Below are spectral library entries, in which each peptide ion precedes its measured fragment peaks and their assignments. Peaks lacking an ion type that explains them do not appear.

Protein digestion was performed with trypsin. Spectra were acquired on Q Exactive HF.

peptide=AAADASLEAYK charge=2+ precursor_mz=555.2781
129.102 = 1000 (y1-H2O), 130.086 = 143 (y1-NH3), 136.076 = 591 (imm(Y))
143.081 = 438 (b2), 147.113 = 265 (y1), 258.109 = 89 (int. AAD)
310.176 = 199 (y2), 381.212 = 172 (y3), 510.253 = 108 (y4)
781.403 = 122 (y7), 896.436 = 127 (y8), 967.470 = 101 (y9)
Conf.: 0.99

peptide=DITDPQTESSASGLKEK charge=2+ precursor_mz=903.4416
129.102 = 316 (y1-H2O), 130.086 = 35 (y1-NH3), 147.113 = 65 (y1)
198.124 = 87 (int. PQ-CO), 201.123 = 1000 (a2), 217.083 = 41 (int. TD)
226.118 = 332 (int. PQ), 229.118 = 308 (b2), 258.144 = 97 (y2-H2O)
276.156 = 77 (y2), 309.156 = 40 (int. PQT-H2O), 312.155 = 85 (b3-H2O)
327.164 = 119 (int. PQT), 330.166 = 56 (b3), 404.249 = 118 (y3)
427.183 = 63 (b4-H2O), 445.193 = 40 (b4), 574.355 = 76 (y5)
661.390 = 97 (y6), 681.350 = 130 (y13(2+)), 732.423 = 71 (y7)
819.458 = 91 (y8), 906.487 = 192 (y9), 1035.529 = 126 (y10)
1118.561 = 39 (y11-H2O), 1136.577 = 277 (y11), 1247.614 = 44 (y12-NH3)
1361.689 = 244 (y13)
Conf.: 0.99